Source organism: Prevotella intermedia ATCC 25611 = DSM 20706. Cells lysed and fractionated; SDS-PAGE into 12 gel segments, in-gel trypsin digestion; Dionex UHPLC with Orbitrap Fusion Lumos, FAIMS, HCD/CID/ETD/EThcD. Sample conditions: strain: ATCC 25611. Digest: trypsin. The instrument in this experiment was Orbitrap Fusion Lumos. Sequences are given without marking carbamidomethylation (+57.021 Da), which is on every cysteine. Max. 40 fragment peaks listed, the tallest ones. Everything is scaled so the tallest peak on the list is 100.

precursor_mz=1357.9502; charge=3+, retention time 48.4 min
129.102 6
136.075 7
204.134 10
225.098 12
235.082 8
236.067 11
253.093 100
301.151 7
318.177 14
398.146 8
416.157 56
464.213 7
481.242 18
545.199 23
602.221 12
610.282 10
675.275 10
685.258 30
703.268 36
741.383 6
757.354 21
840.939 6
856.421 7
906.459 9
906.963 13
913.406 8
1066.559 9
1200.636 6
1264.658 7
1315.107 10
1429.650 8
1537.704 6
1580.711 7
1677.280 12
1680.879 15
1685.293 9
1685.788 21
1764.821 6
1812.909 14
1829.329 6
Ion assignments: y(2) = 204.13 | y(3) = 318.18 | y(4) = 481.24 | y(5) = 610.28 | y(6) = 757.35 | y(7) = 856.42 | y(9) = 1066.56 | y(11) = 1264.66 | y(14) = 1680.88 | y(14)^2 = 840.94 | y(15)^2 = 906.46 | y(22)^2 = 1315.11 | y(24)^2 = 1429.65 | y(29)^2 = 1685.29 | b(2) = 253.09 | b(3) = 416.16 | b(4) = 545.20 | b(5) = 602.22 | b(6) = 703.27 | b(8) = 913.41 | y(1)-H2O = 129.10 | y(3)-NH3 = 301.15 | y(4)-NH3 = 464.21 | b(2)-H2O = 235.08 | b(3)-H2O = 398.15 | b(6)-H2O = 685.26 | a(2) = 225.10 | a(6) = 675.28 | Imm-Y = 136.08 | y(15)^2 isotope = 906.96 | y(29)^2 isotope = 1685.79
Candidate: DHYEGTPLSTLNDCGQGNWDMPYRPTPLVFEYNGK [firm, 99%]
Mods: only the fixed ones
Formula: C180H259N47O58S2
Calculated mass: 4070.8204 Da
Precursor error: +2.1 ppm
Intensity explained: 88%
Observed mass: 4070.829 Da
Order not shown by the fragments: D1-H2, P7-L8, S9-L11, N12-D13, C14-D20, P22-R24, P25-T26, P27-L28, G34-K35